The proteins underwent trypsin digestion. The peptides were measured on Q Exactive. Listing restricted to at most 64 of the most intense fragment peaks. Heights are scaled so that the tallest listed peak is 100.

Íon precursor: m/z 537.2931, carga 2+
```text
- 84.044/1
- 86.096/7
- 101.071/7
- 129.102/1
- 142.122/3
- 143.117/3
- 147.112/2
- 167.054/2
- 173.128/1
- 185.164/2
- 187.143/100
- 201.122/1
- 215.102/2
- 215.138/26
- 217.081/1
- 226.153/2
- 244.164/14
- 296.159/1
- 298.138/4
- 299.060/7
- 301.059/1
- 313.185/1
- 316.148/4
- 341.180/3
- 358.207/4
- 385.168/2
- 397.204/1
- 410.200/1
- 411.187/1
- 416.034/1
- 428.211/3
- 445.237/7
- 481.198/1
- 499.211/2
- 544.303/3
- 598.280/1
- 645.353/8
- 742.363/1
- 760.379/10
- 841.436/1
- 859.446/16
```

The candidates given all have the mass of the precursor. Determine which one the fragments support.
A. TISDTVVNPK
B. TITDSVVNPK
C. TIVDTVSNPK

C, peptide TIVDTVSNPK. Matched b and y ions stand at 5 for A, 5 for B and 9 for C.

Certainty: firm, 99%
Peak annotations:
  86.096 immonium L/I
  129.102 y1-H2O+
  147.112 y1+
  173.128 int TV-CO
  187.143 a2+
  201.122 int TV
  215.102 int VD
  215.138 b2+
  217.081 int DT
  226.153 y2-H2O+
  244.164 y2+
  298.138 int VDT-H2O
  316.148 int VDT
  341.180 y3-NH3+
  358.207 y3+
  428.211 y4-NH3+
  445.237 y4+
  544.303 y5+
  645.353 y6+
  742.363 y7-H2O+
  760.379 y7+
  841.436 y8-H2O+
  859.446 y8+